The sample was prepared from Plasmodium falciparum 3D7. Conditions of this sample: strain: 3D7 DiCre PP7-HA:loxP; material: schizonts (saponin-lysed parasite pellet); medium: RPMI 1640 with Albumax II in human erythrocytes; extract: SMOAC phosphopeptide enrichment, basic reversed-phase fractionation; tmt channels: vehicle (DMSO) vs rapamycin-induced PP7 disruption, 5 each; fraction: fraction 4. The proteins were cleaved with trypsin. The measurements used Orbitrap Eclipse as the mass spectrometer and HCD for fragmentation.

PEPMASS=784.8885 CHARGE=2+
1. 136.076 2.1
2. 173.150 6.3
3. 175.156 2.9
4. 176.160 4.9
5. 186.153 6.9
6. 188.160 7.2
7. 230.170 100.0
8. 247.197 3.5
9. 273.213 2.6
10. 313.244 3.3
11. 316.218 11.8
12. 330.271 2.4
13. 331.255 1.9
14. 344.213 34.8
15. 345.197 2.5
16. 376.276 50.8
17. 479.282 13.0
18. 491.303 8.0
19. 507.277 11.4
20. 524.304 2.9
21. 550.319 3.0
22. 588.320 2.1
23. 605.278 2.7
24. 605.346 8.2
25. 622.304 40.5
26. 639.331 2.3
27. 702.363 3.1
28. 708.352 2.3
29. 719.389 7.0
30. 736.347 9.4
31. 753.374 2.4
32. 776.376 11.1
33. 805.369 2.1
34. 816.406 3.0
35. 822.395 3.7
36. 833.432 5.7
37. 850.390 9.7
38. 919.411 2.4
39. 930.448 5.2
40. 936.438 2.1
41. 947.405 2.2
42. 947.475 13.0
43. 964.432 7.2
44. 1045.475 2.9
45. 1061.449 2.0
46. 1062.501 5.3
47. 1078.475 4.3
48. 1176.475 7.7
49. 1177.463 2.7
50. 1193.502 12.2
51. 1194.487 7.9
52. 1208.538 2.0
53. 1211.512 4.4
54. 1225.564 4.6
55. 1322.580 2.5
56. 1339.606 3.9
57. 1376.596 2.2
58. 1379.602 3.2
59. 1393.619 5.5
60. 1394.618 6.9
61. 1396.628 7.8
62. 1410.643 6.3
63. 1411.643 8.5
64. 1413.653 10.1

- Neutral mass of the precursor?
  1567.762 Da, which is the difference m/z − 1.00728 multiplied by 2.

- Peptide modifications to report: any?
  Yes. On the peptide: a TMT 6/10/11-plex tag on the N-terminus and a TMT 6/10/11-plex tag on K9.

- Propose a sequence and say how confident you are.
  [TMT6plex]-NYDNNNNDK[TMT6plex] - confident, 99%

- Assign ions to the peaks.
  Imm-Y 136.076, whole tag 230.170, a1 316.218, b1 344.213, y1 376.276, a2 479.282, y2 491.303, b2 507.277, y3-NH3 588.320, b3-NH3 605.278, y3 605.346, b3 622.304, y4-NH3 702.363, a4 708.352, y4 719.389, b4 736.347, precursor-NH3(2+) 776.376, y5-NH3 816.406, a5 822.395, y5 833.432, b5 850.390, y6-NH3 930.448, a6 936.438, b6-NH3 947.405, y6 947.475, b6 964.432, y7-NH3 1045.475, b7-NH3 1061.449, y7 1062.501, b7 1078.475, b8-NH3 1176.475, b8 1193.502, y8-NH3 1208.538, y8 1225.564